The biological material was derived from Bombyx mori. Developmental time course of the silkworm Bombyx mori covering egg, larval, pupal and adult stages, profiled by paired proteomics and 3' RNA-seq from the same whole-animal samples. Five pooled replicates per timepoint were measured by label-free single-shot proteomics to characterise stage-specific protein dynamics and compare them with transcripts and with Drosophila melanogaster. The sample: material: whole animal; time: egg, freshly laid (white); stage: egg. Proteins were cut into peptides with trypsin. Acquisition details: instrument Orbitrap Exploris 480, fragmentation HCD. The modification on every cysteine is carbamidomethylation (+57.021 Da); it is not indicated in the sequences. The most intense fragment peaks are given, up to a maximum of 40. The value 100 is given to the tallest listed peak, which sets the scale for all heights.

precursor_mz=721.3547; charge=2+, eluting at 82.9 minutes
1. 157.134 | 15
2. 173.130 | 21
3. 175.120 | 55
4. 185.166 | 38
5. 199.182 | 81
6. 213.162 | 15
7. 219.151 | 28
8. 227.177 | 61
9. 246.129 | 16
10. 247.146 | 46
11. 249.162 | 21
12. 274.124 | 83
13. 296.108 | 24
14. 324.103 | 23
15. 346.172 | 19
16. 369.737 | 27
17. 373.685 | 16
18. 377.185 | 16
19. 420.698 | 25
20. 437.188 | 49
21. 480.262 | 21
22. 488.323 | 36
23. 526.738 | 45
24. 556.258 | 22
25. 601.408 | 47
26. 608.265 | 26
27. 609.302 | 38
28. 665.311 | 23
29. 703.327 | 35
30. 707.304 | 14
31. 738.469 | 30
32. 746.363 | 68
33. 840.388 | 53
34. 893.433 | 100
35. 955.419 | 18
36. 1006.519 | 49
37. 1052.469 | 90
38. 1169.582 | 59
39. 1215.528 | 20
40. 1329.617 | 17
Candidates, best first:
* LLYPDHFYMSR: very strong
Modified residues: none
Calculated mass: 1440.6860 Da
Mass error: +6.1 ppm
Explained intensity: 36%
From protein: protein-serine/threonine phosphatase (101745024, A0A8R2CAB1)
Organism: Bombyx mori
Measured neutral mass: 1440.695 Da
Residues the ladder does not order: Y8-S10
Peak identities: 175.120 [y1]; 199.182 [a2]; 227.177 [b2]; 420.698 [y6^2]; 526.738 [y8^2]; 556.258 [y4]; 608.265 [y9^2]; 703.327 [y5]; 840.388 [y6]; 955.419 [y7]; 1052.469 [y8]; 1215.528 [y9]
Apparently also in the isolation window: ICYIFHETFGR, 2+, precursor 721.85. Ions: 274.124 [b2]; 437.188 [b3]; 480.262 [y4]; 609.302 [y5]; 746.363 [y6]; 893.433 [y7]; 1006.519 [y8]; 1169.582 [y9]; 1329.617 [y10]